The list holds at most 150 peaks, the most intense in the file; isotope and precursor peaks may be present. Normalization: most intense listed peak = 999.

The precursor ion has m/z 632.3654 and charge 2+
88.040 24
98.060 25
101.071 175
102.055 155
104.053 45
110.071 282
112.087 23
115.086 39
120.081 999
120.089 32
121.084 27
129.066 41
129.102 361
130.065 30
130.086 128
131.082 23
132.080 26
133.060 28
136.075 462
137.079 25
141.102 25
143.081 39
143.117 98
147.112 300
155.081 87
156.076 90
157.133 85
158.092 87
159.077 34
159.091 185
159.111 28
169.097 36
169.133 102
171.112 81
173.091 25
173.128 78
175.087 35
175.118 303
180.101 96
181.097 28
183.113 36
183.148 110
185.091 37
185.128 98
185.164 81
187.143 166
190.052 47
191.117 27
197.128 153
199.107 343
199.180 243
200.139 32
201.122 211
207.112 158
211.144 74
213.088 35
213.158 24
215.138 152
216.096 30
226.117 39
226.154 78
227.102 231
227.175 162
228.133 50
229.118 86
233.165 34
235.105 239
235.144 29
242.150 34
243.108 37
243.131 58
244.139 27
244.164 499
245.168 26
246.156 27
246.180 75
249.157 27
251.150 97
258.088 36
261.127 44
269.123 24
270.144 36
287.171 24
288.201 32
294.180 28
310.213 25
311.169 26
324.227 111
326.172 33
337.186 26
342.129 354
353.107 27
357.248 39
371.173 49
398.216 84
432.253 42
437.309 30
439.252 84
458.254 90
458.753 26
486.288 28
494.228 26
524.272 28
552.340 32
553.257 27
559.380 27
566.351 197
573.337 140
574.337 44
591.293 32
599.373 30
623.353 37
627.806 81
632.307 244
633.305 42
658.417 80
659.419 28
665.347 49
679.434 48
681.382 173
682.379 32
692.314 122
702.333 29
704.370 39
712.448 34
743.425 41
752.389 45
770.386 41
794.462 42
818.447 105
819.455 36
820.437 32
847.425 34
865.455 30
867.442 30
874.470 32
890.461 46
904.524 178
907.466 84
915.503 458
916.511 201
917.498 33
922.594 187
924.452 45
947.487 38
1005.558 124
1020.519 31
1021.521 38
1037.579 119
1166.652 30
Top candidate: PEDPLLLEIPK, high
Modifications: none; Calculated monoisotopic mass: 1262.7122 Da; Mass error: +3.2 ppm; Intensity explained: 22%; Bonds covered: 8 of 10; Source protein: aldose reductase (Akr1b10, Q8BIV6); Taxon: Mus musculus; Precursor neutral mass: 1262.716 Da; Residues the ladder does not order: P4-L6
Ion assignments: 88.04 -> D immonium | 102.06 -> E immonium | 129.10 -> y1-H2O | 130.09 -> y1-NH3 | 147.11 -> y1 | 199.11 -> a2 | 226.15 -> y2-H2O | 227.10 -> b2 | 244.16 -> y2 | 245.17 -> y2 isotope | 342.13 -> b3 | 357.25 -> y3 | 486.29 -> y4 | 599.37 -> y5 | 623.35 -> precursor-H2O²⁺ | 665.35 -> b6 | 907.47 -> b8 | 922.59 -> y8 | 1166.65 -> y10

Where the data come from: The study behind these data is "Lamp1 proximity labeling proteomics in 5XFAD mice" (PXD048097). Species: Mus musculus. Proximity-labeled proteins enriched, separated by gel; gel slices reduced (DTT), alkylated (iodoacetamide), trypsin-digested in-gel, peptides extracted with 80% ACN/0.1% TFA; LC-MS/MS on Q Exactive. Experimental condition: treatment: proximity labeling with Lamp1 bait. Protein digestion was performed with trypsin. Recorded with HCD fragmentation (instrument: Q Exactive).